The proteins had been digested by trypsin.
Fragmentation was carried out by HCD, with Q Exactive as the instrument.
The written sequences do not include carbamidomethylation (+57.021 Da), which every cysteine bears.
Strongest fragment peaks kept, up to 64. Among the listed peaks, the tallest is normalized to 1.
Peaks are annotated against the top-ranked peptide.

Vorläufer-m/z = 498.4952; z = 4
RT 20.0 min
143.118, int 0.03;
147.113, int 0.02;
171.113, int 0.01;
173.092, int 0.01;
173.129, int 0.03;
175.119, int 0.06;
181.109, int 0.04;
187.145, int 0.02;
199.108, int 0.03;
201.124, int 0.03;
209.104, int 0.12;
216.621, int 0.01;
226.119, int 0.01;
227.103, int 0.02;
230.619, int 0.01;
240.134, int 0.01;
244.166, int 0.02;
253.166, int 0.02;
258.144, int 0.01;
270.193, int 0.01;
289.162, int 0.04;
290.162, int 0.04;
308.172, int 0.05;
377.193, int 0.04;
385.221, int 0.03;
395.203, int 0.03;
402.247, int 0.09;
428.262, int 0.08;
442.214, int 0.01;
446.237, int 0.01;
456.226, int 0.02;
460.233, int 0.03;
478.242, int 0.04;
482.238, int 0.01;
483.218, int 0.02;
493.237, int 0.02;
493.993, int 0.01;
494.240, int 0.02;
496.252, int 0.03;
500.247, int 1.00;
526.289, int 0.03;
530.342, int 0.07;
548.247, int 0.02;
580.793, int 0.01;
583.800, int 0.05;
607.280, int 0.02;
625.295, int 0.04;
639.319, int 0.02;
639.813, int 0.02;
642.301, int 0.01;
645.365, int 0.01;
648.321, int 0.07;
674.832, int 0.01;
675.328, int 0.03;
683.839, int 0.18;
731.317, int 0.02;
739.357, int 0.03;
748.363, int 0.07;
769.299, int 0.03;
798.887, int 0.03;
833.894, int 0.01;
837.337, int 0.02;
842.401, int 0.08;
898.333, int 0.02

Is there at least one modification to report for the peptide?
None.

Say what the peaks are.
175.119 [y1], 289.162 [y2], 402.247 [y3], 530.342 [y4], 645.365 [y5], 526.289 [y8²⁺], 583.800 [y9²⁺], 648.321 [y10²⁺], 683.839 [y11²⁺], 456.226 [y11³⁺], 748.363 [y12²⁺], 798.887 [y13²⁺], 842.401 [y14²⁺], 209.104 [b2], 308.172 [b3], 395.203 [b4], 496.252 [b5], 625.295 [b6], 731.317 [b13²⁺], 385.221 [y3-NH3], 639.319 [y10-H2O²⁺], 639.813 [y10-NH3²⁺], 674.832 [y11-H2O²⁺], 675.328 [y11-NH3²⁺], 739.357 [y12-H2O²⁺], 833.894 [y14-NH3²⁺], 290.162 [b3-H2O], 377.193 [b4-H2O], 478.242 [b5-H2O], 607.280 [b6-H2O], 181.109 [a2], 493.993 [prec-H2O⁴⁺], 494.240 [prec-NH3⁴⁺], 143.118 [AV-CO internal], 171.113 [AV internal], 240.134 [AVS-H2O internal], 258.144 [AVS internal]

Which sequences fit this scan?
1) HAVSTEAEDRSYDKLNR (prob. 0.99)